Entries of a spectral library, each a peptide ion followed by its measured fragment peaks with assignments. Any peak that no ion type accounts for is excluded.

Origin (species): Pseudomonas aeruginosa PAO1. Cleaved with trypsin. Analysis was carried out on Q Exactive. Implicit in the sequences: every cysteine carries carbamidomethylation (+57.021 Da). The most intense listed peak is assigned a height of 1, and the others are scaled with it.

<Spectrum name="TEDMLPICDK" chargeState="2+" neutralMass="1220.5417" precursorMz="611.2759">
<mz>183.149 203.102 211.144 219.080 231.098 247.074 346.124 371.174 404.161 405.146 422.170 486.199 632.308 745.394 974.432 991.458</mz>
<I>0.066 0.487 0.077 0.049 0.315 0.061 0.620 0.106 0.079 0.050 0.470 0.085 1.000 0.092 0.098 0.221</I>
<ion>"int. LP-CO" "a2" "int. LP" "int. DM-CO" "b2" "int. DM" "b3" "int. PIC" "y3-H2O" "y3-NH3" "y3" "int. PICD" "y5" "y6" "y8-NH3" "y8"</ion>
</Spectrum>
Certainty: 99%

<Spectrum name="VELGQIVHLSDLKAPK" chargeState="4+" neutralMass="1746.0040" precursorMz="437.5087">
<mz>186.087 201.123 226.154 229.117 244.165 251.149 278.694 299.170 315.202 350.218 504.795 554.332 610.872 703.404</mz>
<I>0.476 0.782 0.218 0.583 1.000 0.150 0.384 0.198 0.484 0.122 0.520 0.150 0.158 0.228</I>
<ion>"int. GQ" "a2" "y2-H2O" "b2" "y2" "int. HL" "y5++" "int. LGQ" "y3" "int. IVH" "y9++" "y10++" "y11++" "y13++"</ion>
</Spectrum>
Certainty: 99%

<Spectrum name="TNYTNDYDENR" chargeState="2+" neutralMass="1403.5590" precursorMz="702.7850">
<mz>158.092 175.119 188.103 198.087 199.071 216.097 217.080 230.077 237.122 245.076 247.107 250.118 265.117 272.135 278.113 289.161 331.125 351.167 361.150 362.135 379.160 400.195 401.180 418.204 462.197 463.182 480.208 494.190 533.232 696.292 811.321 908.336 925.362 1008.400 1026.408 1171.456 1172.457 1189.472</mz>
<I>0.028 0.121 0.096 0.065 0.124 1.000 0.011 0.012 0.088 0.012 0.011 0.075 0.085 0.067 0.028 0.307 0.022 0.026 0.086 0.077 0.152 0.050 0.019 0.321 0.021 0.066 0.018 0.042 0.215 0.479 0.295 0.111 0.599 0.021 0.688 0.018 0.062 0.433</I>
<ion>"y1-NH3" "y1" "a2" "b2-H2O" "b2-NH3" "b2" "int. DE-CO" "int. ND" "int. YT-CO" "int. DE" "int. YT-H2O" "int. NY-CO" "int. YT" "y2-NH3" "int. NY" "y2" "int. TND" "a3" "b3-H2O" "b3-NH3" "b3" "y3-H2O" "y3-NH3" "y3" "b4-H2O" "y7++" "b4" "int. YTND" "y4" "y5" "y6" "y7-NH3" "y7" "y8-H2O" "y8" "y9-H2O" "y9-NH3" "y9"</ion>
</Spectrum>
Certainty: 99%